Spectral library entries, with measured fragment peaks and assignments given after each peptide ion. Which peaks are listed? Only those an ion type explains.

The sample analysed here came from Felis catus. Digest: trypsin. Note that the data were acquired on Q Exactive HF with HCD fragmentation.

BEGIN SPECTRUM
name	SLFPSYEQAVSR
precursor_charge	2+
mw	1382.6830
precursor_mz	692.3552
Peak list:
  101.071,43 imm Q
  120.081,100 imm F
  173.128,73 a2
  175.119,79 y1
  201.123,45 b2
  560.314,23 y5
  689.351,13 y6
  852.422,16 y7
  939.452,47 y8
  1036.499,99 y9
END SPECTRUM
Confidence: 99%